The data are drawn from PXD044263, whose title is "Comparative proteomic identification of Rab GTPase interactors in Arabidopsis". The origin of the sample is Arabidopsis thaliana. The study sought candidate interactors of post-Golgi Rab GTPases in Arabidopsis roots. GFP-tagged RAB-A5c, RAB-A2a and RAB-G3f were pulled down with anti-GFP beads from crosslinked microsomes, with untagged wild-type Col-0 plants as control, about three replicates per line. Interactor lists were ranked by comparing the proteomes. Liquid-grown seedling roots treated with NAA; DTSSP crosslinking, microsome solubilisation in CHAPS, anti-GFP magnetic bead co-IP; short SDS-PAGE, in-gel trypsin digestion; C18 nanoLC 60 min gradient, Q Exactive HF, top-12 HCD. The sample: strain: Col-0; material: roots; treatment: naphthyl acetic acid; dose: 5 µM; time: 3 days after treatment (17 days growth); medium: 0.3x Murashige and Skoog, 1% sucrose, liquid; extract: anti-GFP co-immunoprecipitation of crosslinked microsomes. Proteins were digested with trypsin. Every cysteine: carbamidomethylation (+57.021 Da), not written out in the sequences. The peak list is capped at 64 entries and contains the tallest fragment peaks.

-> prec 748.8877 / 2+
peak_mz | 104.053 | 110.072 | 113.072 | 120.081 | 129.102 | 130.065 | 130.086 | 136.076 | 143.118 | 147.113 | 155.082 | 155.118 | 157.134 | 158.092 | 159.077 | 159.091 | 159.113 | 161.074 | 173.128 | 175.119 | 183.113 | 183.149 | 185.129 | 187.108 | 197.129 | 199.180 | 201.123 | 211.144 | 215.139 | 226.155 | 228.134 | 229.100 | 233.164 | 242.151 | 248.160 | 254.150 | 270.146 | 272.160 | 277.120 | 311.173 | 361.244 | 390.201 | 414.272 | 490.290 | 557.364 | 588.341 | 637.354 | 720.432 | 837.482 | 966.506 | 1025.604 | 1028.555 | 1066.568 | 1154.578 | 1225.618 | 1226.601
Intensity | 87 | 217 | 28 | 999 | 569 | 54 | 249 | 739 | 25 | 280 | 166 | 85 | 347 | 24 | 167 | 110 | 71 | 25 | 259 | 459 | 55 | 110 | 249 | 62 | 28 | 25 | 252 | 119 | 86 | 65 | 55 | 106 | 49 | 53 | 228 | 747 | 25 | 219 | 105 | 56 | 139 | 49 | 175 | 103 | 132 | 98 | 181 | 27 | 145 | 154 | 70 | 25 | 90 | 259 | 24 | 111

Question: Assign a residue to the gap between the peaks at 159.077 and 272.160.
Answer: The interval measures 113.083 and matches leucine or isoleucine (L/I), residue mass 113.084.

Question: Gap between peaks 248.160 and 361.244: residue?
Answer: The spacing comes out at 113.084. That corresponds to leucine or isoleucine (L/I), residue mass 113.084.

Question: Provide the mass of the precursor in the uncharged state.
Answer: 1495.761 Da = 2 × (m/z − 1.00728).

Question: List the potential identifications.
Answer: ASLAGMESIFELTK
Confidence in the match: high
Runners-up: none

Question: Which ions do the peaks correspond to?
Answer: 120.081 -> F immonium, 254.150 -> b_3-H2O, 129.102 -> y_1-H2O, 157.134 -> internal LA-CO, 147.113 -> y_1, 173.128 -> internal SL-CO, 1154.578 -> y_10, 201.123 -> internal SL, 185.129 -> internal LA, 130.086 -> y_1-NH3, 248.160 -> y_2, 272.160 -> b_3, 637.354 -> y_5, 159.077 -> b_2, 966.506 -> y_8, 361.244 -> y_3, 277.120 -> internal FE, 490.290 -> y_4, 104.053 -> M immonium, 215.139 -> internal LT, 183.113 -> internal SL-H2O, 242.151 -> internal LAG, 390.201 -> internal IFE, 197.129 -> internal LT-H2O, 1225.618 -> y_11

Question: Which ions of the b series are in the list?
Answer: b2 and b3.